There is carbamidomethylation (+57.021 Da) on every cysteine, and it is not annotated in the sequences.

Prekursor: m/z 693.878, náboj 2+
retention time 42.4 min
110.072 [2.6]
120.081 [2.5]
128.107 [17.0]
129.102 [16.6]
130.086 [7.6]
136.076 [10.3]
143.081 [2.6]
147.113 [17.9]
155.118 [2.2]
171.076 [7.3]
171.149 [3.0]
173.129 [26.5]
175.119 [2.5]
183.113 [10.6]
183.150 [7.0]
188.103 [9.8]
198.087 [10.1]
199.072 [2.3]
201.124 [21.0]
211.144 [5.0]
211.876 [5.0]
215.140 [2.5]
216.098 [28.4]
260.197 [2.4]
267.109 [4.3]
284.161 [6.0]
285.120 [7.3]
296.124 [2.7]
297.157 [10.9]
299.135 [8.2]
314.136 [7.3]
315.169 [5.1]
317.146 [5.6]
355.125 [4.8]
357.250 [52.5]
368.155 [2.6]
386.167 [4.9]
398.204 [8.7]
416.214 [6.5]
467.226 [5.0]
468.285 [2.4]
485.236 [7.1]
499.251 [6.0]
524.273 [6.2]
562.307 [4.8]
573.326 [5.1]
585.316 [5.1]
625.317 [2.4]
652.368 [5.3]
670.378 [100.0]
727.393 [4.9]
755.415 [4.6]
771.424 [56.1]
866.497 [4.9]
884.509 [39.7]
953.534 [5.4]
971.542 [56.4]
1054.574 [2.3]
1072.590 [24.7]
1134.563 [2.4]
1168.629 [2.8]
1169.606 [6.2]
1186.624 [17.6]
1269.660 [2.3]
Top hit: VTNTSLTPSEPIK, 99%
Theoretical neutral mass: 1385.7402 Da
Bonds covered: 10 of 12
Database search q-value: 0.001
Neutral mass: 1385.741 Da
Specificity: one end was not made by the enzyme
Peak assignments:
147.113	y1
260.197	y2
357.250	y3
573.326	y5
670.378	y6
771.424	y7
884.509	y8
971.542	y9
1072.590	y10
1186.624	y11
201.124	b2
315.169	b3
416.214	b4
129.102	y1-H2O
130.086	y1-NH3
468.285	y4-H2O
652.368	y6-H2O
866.497	y8-H2O
953.534	y9-H2O
1054.574	y10-H2O
1168.629	y11-H2O
1169.606	y11-NH3
1269.660	y12-H2O
183.113	b2-H2O
297.157	b3-H2O
398.204	b4-H2O
485.236	b5-H2O
173.129	a2
183.150	int(PI-CO)
188.103	int(TN-CO)
198.087	int(TN-H2O)
211.144	int(PI)
215.140	int(LT)
216.098	int(TN)
296.124	int(PSE-H2O)
299.135	int(TNT-H2O)
314.136	int(PSE)
317.146	int(TNT)
524.273	int(PSEPI)

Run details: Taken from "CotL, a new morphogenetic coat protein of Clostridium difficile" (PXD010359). Organism(s): Clostridioides difficile 630. Spore protein pellets in 8 M urea/100 mM NH4HCO3, sonicated, reduced (TCEP), alkylated (iodoacetamide), digested with Lys-C then trypsin, C18 desalted; nLC-1000 coupled to Q Exactive HF, DDA. Recorded for this sample: strain: 630; material: spores; extract: total spore proteins, urea 8 M. Proteins were cut into peptides with trypsin. Spectra from Q Exactive HF, fragmentation method HCD.